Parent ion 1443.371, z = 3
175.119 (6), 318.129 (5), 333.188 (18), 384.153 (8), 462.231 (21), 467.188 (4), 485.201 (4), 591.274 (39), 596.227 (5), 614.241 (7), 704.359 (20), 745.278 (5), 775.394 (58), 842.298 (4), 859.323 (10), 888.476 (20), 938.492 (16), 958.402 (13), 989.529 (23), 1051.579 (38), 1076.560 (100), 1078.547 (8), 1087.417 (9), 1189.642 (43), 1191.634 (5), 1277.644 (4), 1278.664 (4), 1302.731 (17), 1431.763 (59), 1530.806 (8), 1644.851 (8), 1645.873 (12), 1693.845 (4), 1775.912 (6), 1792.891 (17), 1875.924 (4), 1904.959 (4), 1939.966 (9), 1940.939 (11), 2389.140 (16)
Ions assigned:
y1: 175.12
y3: 333.19
y4: 462.23
y5: 591.27
y6: 704.36
y7: 775.39
y8: 888.48
y9: 989.53
y10: 1076.56
y11: 1189.64
y12: 1302.73
y13: 1431.76
y15: 1644.85
y16: 1775.91
y17: 1904.96
y22: 2389.14
b3: 318.13
b9: 938.49
b10: 1051.58
b16: 1693.85
b17: 1792.89
b18: 1939.97
internal PGDN: 384.15
internal PGDNT: 485.20
internal PGDNTE: 614.24
y15 iso1: 1645.87
b18 iso1: 1940.94
Suggested sequence: TTDVTGIIHLPEGVEMVM(+15.99)PGDNTEMNVELISTIAIEEGTR
Conf.: 0.95
Modified residues: oxidation on M18 | Bonds covered: 21 of 39 | Protein's organism: Bacillus subtilis | Order not fixed by the main ion series: T1-D3, V4-H9, P11-M16, P19-T23, N26-V27, G38-T39

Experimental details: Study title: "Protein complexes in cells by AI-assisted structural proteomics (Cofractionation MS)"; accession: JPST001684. The sample was taken from Bacillus subtilis subsp. subtilis str. 168. Conditions of this sample: strain: 168. Digestion: trypsin. Acquisition was done on Q Exactive.